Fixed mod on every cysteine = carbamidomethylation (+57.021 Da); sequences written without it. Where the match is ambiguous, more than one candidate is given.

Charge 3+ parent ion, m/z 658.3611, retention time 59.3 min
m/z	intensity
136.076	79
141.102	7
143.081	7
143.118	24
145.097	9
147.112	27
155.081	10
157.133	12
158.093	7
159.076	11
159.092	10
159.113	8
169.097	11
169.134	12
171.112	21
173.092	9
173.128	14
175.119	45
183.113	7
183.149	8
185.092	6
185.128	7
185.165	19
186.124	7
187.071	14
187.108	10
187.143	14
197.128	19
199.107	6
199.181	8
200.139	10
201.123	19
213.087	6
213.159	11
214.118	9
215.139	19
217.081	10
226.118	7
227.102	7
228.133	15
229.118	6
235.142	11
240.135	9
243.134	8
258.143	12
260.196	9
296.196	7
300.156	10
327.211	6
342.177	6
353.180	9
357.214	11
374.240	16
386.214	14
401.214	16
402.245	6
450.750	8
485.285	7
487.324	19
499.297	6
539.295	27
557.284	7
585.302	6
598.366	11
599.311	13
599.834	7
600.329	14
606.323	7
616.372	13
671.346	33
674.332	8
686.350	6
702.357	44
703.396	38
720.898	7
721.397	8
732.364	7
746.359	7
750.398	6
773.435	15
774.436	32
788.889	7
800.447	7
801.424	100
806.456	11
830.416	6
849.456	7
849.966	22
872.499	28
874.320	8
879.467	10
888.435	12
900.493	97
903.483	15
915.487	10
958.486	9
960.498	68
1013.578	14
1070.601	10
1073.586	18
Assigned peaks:
y1: 147.112
y2: 260.196
y3: 374.240
y4: 487.324
y5: 616.372
y6: 703.396
y7: 774.436
y8: 903.483
y9: 960.498
y10: 1073.586
b2: 171.112
b3: 327.211
b5: 539.295
b6: 702.357
b7: 801.424
b7(2+): 401.214
b8: 900.493
b8(2+): 450.750
b9: 1013.578
b10: 1070.601
b11(2+): 600.329
y3-NH3: 357.214
a2: 143.118
a7: 773.435
a8: 872.499
int(AS): 159.076
int(PD-CO): 185.092
int(VL-CO): 185.165
int(GE): 187.071
int(LN-CO): 200.139
int(PD): 213.087
int(VL): 213.159
int(EL-CO): 215.139
int(SE): 217.081
int(LN): 228.133
int(EL): 243.134
int(LGE): 300.156
immonium Y: 136.076
Proposed peptides:
1. AVRPDYVVLGEASELNLK | 99%
Modified residues: none
Formula: C88H145N23O28
Mass error: -0.7 ppm
Bonds covered: 15 of 17
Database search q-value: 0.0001
Observed mass: 1972.061 Da

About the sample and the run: The material is from Moorella thermoacetica ATCC 39073. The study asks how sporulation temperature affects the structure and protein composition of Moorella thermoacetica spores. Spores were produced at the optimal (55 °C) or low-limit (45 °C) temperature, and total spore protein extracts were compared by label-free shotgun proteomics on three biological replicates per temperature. Sample details: strain: ATCC 39073; material: spores; treatment: sporulation at 55 °C; medium: meat liver agar; extract: total spore protein extract. For digestion, trypsin was used. MS2 spectra: HCD, acquired on Exactive Plus.